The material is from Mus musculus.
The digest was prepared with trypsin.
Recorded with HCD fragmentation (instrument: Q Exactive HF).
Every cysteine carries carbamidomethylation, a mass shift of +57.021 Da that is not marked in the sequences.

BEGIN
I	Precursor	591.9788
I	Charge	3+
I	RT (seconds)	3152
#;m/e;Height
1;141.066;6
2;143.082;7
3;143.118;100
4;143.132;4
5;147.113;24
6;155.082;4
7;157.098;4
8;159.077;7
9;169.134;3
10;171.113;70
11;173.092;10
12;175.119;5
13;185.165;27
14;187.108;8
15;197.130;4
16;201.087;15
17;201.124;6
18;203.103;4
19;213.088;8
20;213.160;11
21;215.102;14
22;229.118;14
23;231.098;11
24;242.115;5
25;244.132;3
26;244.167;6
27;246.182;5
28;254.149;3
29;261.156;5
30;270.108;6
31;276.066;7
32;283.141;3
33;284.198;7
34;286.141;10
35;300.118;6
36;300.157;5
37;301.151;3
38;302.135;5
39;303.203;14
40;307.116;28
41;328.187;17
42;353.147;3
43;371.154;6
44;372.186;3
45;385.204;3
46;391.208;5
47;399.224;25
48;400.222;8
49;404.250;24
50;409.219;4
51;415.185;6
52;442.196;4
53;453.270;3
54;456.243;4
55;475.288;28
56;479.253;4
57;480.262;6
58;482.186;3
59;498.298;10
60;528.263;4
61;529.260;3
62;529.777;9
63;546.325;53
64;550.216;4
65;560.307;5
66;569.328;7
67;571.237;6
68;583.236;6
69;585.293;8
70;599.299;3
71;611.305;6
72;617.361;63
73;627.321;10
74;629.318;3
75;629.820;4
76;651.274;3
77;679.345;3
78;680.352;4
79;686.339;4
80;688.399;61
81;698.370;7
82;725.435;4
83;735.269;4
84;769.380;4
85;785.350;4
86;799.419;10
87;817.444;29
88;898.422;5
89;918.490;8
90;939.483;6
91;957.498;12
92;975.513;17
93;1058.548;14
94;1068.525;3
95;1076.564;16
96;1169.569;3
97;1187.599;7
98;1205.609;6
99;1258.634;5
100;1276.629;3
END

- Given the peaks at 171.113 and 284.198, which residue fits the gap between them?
  Taking the difference yields 113.085, in agreement with leucine or isoleucine (L/I), residue mass 113.084.

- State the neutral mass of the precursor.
  1772.915 Da, which is the difference m/z − 1.00728 multiplied by 3.

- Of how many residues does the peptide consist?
  Its length is 19 residues.

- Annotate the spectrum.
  [(143.118, "a2+"), (171.113, "b2+"), (617.361, "y7+"), (688.399, "y8+"), (546.325, "y6+"), (817.444, "y9+"), (475.288, "y5+"), (185.165, "internal-VL-CO"), (399.224, "b4+"), (147.113, "y1+"), (404.250, "y4+"), (975.513, "y11+"), (328.187, "internal-VLD"), (1076.564, "y12+"), (201.087, "internal-AE"), (303.203, "y3+"), (229.118, "internal-LD"), (1058.548, "y12-H2O+"), (215.102, "internal-DV"), (957.498, "b10+"), (231.098, "internal-ET"), (213.160, "internal-VL"), (498.298, "b5+"), (799.419, "b8+"), (173.092, "internal-AT"), (286.141, "internal-DVA"), (529.777, "y12-H2O++"), (918.490, "y10+"), (187.108, "internal-DV-CO"), (400.222, "y9-H2O++"), (213.088, "internal-ET-H2O"), (159.077, "internal-TG"), (569.328, "b6+"), (1187.599, "y13-H2O+"), (143.082, "internal-AA"), (284.198, "b3+"), (698.370, "b7+"), (141.066, "internal-TG-H2O"), (939.483, "b10-H2O+"), (201.124, "internal-LD-CO"), (1205.609, "y13+"), (415.185, "internal-DVAE"), (302.135, "internal-AET"), (246.182, "y2+"), (1258.634, "y14-H2O+"), (300.157, "internal-VAE"), (409.219, "y9++"), (203.103, "internal-ET-CO"), (629.820, "y14-H2O++"), (479.253, "y11-H2O++"), (155.082, "internal-AT-H2O"), (157.098, "internal-GV"), (1276.629, "y14+"), (301.151, "internal-AATG"), (1068.525, "b11-H2O+"), (679.345, "y15-H2O++")]

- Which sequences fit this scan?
  AVLDVAETGTEAAAATGVK (prob. 99%)

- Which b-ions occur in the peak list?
  b2, b3, b4, b5, b6, b7, b8 and b10.

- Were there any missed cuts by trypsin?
  It has none.